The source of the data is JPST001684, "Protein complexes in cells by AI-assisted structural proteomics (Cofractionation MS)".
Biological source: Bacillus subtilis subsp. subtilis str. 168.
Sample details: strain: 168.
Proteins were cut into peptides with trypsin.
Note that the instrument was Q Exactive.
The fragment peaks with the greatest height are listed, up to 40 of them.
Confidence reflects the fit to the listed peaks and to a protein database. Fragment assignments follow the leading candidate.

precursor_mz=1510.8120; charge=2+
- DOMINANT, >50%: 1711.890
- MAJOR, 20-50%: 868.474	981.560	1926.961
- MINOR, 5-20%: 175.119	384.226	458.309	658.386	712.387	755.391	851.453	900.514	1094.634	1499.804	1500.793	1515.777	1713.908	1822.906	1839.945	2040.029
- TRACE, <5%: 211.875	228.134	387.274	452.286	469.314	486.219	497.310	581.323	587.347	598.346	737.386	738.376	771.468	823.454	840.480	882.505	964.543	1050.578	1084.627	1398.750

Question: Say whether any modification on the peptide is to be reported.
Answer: No modification to report.

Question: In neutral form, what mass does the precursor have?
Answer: Mass (neutral) 3019.609 Da, computed as (m/z − 1.00728) × 2.

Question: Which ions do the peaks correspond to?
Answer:
1711.890 → y16
1926.961 → y18
868.474 → b8
981.560 → b9
2040.029 → y19
1839.945 → y17
755.391 → b7
1094.634 → b10
175.119 → y1
658.386 → y6
384.226 → b4
1499.804 → y14
458.309 → y4
1822.906 → y17-17
851.453 → b8-17
900.514 → y8
771.468 → y7
497.310 → b5
1398.750 → y13
486.219 → NIEE internal
964.543 → b9-17
387.274 → y3
228.134 → NI internal
469.314 → a5
587.347 → y5
840.480 → a8
1084.627 → y10
737.386 → b7-18
738.376 → b7-17
882.505 → y8-18

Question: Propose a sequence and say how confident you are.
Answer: LGVNIEELLLSQPDTGEQALEIAEALVR, probability 0.99

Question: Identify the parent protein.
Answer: Protein RecA (recA, P16971), residues 105 to 132.

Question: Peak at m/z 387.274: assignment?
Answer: Peak m/z 387.274 -> y3: the last 3 residues (LVR), charge 1+.

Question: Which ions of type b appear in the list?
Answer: b4, b5, b7, b8, b9 and b10.